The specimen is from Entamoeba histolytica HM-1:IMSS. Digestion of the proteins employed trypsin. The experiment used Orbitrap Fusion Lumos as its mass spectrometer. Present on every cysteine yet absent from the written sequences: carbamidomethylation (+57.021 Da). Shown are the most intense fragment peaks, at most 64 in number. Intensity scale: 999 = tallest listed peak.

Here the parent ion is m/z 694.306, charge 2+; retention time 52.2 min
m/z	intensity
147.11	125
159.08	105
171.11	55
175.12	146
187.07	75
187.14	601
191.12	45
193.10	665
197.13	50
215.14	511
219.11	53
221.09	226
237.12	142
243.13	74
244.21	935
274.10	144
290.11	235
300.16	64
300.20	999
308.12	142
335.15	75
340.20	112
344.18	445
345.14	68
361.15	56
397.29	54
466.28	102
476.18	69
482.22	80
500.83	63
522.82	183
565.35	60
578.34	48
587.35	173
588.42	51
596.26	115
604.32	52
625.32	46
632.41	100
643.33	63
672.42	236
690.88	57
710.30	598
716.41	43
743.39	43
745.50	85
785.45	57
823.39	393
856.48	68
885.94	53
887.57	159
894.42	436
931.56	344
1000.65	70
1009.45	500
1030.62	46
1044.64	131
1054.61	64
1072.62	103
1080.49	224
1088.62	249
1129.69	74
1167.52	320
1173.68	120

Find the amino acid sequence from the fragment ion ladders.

The neutral mass is 1386.597 Da for the 2+ precursor at m/z 694.306.

y fragments, read from the C-terminus, starting with one water and one proton (19.018):
y1 175.12: +156.10 = R
y2 335.15: +160.03 = C(+57.02)
y3 482.22: +147.07 = F
y4 596.26: +114.04 = N
y5 710.30: +114.04 = N
y6 823.39: +113.09 = L/I
y7 894.42: +71.03 = A
y8 1009.45: +115.03 = D
y9 1080.49: +71.04 = A
y10 1167.52: +87.03 = S
From: last y ion; to: whole peptide (MH+); difference: 220.08 = tentatively G + Y, order unknown

b series (read from the N-terminus; start 1.007, a proton):
b2 221.09: +220.08 = tentatively G + Y, order unknown
b3 308.12: +87.03 = S

Sequence with mass gaps: [220.08 Da]SADALNNFCR. Mass does not tell L from I, so L stands for either.

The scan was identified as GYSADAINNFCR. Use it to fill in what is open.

- GY: calculated 220.085, observed 220.08
Peptide mass: 1386.599 Da (calculated).

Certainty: 99%
Peaks accounted for: 175.12: y1 | 193.10: a2 | 221.09: b2 | 274.10: SAD internal | 290.11: b3-18 | 300.16: DAI internal | 308.12: b3 | 335.15: y2 | 345.14: SADA internal | 361.15: b4-18 | 476.18: b5-18 | 482.22: y3 | 596.26: y4 | 710.30: y5 | 823.39: y6 | 894.42: y7 | 1009.45: y8 | 1080.49: y9 | 1167.52: y10